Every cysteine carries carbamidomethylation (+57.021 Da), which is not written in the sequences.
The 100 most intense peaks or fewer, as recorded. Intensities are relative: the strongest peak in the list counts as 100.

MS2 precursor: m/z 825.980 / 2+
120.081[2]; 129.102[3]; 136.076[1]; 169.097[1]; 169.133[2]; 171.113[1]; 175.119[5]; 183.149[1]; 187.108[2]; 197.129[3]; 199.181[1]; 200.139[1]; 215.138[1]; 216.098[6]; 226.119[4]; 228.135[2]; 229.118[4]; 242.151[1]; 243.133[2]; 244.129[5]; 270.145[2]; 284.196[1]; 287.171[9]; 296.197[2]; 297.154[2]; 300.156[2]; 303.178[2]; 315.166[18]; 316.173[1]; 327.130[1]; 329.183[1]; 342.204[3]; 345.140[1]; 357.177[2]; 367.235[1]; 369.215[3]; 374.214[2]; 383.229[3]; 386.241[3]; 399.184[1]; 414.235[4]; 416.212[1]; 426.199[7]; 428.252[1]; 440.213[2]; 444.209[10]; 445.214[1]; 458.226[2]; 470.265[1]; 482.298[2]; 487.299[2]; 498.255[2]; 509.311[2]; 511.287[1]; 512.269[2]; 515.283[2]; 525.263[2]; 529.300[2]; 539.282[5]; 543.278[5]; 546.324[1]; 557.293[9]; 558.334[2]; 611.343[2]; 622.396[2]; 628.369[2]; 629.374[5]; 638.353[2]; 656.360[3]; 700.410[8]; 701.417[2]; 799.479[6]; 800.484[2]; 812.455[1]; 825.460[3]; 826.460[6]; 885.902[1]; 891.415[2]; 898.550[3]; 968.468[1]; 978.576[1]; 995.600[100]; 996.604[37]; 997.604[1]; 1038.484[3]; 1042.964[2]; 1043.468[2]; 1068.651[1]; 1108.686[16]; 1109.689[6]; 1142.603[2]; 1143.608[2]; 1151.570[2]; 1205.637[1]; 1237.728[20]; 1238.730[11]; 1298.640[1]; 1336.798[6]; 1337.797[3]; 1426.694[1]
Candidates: {"VSGAVELPVVAAALAQR": "very high"}
Modifications: none; Molecular formula: C73H127N21O22; Species: Frankia alni; Order taken from the database: V1-S2
Interpreted peaks:
m/z 995.600: y10
m/z 996.604: y10 isotope
m/z 1237.728: y12
m/z 315.166: b4
m/z 1108.686: y11
m/z 1238.730: y12 isotope
m/z 287.171: a4
m/z 700.410: y7
m/z 216.098: int SGA
m/z 1336.798: y13
m/z 1109.689: y11 isotope
m/z 799.479: y8
m/z 175.119: y1
m/z 543.278: b6
m/z 629.374: y6
m/z 244.129: b3
m/z 226.119: b3-H2O
m/z 414.235: b5
m/z 229.118: int VE
m/z 656.360: b7
m/z 386.241: a5
m/z 898.550: y9
m/z 1337.797: y13 isotope
m/z 342.204: int VEL
m/z 197.129: int PV
m/z 297.154: b4-H2O
m/z 357.177: int GAVE
m/z 515.283: a6
m/z 228.135: int GAV
m/z 509.311: int PVVAAA
m/z 169.133: int PV-CO
m/z 638.353: b7-H2O
m/z 487.299: y4
m/z 558.334: y5
m/z 701.417: y7 isotope
m/z 628.369: a7
m/z 374.214: y3
m/z 300.156: int AVE
m/z 187.108: b2
m/z 296.197: int PVV
m/z 243.133: int EL
m/z 525.263: b6-H2O
m/z 303.178: y2
m/z 800.484: y8 isotope
m/z 316.173: b4 isotope
m/z 242.151: int VAA
m/z 171.113: int AV
m/z 997.604: y10 2nd isotope
m/z 367.235: int PVVA
m/z 978.576: y10-NH3
m/z 169.097: b2-H2O
m/z 215.138: int EL-CO
Probably mixed in: ILGAFLFSGDTVEQR (2+, m/z 826.94): b3 284.196, y8 891.415, y9 1038.484, y10 1151.570, y11 1298.640, y13 1426.694

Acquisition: Organism: Frankia alni ACN14a. The sample: strain: ACN14a. Protease: trypsin. The instrument in this experiment was Q Exactive.